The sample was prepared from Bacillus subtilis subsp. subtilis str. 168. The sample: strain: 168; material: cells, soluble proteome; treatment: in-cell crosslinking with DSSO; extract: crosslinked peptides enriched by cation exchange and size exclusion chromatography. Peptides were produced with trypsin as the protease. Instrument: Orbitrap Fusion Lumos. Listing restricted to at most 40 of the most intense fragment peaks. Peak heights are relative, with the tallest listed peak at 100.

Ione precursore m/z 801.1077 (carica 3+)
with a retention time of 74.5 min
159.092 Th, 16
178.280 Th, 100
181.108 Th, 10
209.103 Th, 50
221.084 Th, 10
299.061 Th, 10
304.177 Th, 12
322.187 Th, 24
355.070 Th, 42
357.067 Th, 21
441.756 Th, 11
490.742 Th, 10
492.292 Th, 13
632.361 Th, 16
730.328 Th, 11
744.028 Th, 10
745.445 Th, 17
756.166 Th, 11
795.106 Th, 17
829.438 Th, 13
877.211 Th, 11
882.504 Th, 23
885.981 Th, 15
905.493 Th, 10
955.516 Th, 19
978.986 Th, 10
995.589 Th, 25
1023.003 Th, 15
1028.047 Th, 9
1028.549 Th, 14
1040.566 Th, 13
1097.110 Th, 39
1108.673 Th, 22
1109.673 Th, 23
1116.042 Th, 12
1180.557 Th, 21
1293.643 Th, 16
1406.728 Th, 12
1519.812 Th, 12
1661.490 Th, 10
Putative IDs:
  HAIGITSDQGAEILIHIGLDTVK: 99%
Molecular formula: C106H177N29O34
Calculated mass: 2400.3013 Da
Mass error: -0.0 ppm
Explained intensity: 57%
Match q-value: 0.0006
Protein match: PTS system beta-glucoside-specific EIIBCA component (bglP, P40739)
Residues: 517-539
Observed mass: 2400.301 Da
Order taken from the database: H1-A2, G4-I5, T6-G10, A11-E12, G18-D20, T21-K23
Matched peaks:
159.092 Th, 16 ?
178.280 Th, 100 ?
181.108 Th, 10 a2
209.103 Th, 50 b2
221.084 Th, 10 ?
299.061 Th, 10 ?
304.177 Th, 12 b3-H2O
322.187 Th, 24 b3
355.070 Th, 42 ?
357.067 Th, 21 ?
441.756 Th, 11 y8++
490.742 Th, 10 b10++
492.292 Th, 13 b5
632.361 Th, 16 y6
730.328 Th, 11 ?
744.028 Th, 10 ?
745.445 Th, 17 y7
756.166 Th, 11 ?
795.106 Th, 17 prec-H2O+++
829.438 Th, 13 ?
877.211 Th, 11 ?
882.504 Th, 23 y8
885.981 Th, 15 ?
905.493 Th, 10 ?
955.516 Th, 19 y18++
978.986 Th, 10 ?
995.589 Th, 25 y9
1023.003 Th, 15 ?
1028.047 Th, 9 b20++
1028.549 Th, 14 b20++ iso1
1040.566 Th, 13 y20++
1097.110 Th, 39 y21++
1108.673 Th, 22 y10
1109.673 Th, 23 y10 iso1
1116.042 Th, 12 ?
1180.557 Th, 21 b12
1293.643 Th, 16 b13
1406.728 Th, 12 b14
1519.812 Th, 12 b15
1661.490 Th, 10 ?